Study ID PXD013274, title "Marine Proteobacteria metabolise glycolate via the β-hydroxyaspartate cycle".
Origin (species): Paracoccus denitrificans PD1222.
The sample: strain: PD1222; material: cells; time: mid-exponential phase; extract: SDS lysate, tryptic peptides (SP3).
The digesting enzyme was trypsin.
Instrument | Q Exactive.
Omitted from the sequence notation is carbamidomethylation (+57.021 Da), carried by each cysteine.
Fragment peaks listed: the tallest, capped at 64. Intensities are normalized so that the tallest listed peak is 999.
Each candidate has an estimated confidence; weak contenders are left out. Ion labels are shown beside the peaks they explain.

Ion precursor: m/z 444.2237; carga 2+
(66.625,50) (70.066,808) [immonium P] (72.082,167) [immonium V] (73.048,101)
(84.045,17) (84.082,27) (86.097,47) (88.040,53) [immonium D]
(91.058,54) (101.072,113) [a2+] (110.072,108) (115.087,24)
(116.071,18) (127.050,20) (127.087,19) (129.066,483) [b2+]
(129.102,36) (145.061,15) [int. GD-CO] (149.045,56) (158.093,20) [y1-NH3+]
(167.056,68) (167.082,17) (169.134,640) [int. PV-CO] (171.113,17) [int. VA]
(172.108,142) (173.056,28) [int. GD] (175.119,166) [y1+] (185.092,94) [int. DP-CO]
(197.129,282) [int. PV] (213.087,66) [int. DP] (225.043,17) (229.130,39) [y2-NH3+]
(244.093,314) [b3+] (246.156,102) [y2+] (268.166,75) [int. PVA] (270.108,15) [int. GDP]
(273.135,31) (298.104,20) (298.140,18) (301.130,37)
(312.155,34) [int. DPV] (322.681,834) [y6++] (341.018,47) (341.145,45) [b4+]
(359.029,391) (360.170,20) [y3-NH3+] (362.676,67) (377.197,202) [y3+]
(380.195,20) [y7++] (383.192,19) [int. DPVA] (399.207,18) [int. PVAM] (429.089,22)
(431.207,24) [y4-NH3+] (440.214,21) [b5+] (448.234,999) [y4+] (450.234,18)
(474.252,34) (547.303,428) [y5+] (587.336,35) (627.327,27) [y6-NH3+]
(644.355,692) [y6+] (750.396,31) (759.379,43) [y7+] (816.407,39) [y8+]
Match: AGDPVAMAR
Confidence: 99%
Modified residues: none
Bonds covered: 8 of 8
Neutral mass: 886.433 Da
Order taken from the database: none